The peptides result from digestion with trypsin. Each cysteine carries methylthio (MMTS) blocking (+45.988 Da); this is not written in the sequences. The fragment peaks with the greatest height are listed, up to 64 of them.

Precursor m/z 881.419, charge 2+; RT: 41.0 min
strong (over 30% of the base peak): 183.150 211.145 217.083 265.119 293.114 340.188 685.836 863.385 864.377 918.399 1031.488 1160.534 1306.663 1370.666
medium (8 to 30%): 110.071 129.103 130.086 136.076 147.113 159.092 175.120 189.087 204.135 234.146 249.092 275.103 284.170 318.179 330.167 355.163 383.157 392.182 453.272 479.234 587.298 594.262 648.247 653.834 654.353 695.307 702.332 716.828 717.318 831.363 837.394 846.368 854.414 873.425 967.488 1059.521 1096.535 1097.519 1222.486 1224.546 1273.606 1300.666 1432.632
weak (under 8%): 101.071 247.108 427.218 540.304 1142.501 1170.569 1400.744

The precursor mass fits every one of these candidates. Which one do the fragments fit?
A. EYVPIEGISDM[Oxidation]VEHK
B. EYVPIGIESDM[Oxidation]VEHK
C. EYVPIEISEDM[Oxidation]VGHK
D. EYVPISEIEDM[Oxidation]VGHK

C. Per candidate, the matched b and y ions number 9 for A, 8 for B, 13 for C and 11 for D.

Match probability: 99%
Ions assigned: y_1+ at 147.113 | y_2+ at 284.170 | y_5+ at 587.298 | y_6+ at 702.332 | y_7+ at 831.363 | y_8+ at 918.399 | y_9+ at 1031.488 | y_10+ at 1160.534 | y_11+ at 1273.606 | y_12+ at 1370.666 | y_12++ at 685.836 | b_2+ at 293.114 | b_3+ at 392.182 | y_1-H2O+ at 129.103 | y_1-NH3+ at 130.086 | y_9-CH4SO+ at 967.488 | y_10-CH4SO+ at 1096.535 | y_12-CH4SO+ at 1306.663 | y_12-CH4SO++ at 653.834 | b_2-H2O+ at 275.103 | a_2+ at 265.119 | internal-PI-CO at 183.150 | internal-SE-CO at 189.087 | internal-PI at 211.145 | internal-SE at 217.083 | internal-EIS at 330.167 | internal-PIE at 340.188 | internal-PIEI at 453.272 | internal-PIEIS at 540.304 | H immonium at 110.071 | Y immonium at 136.076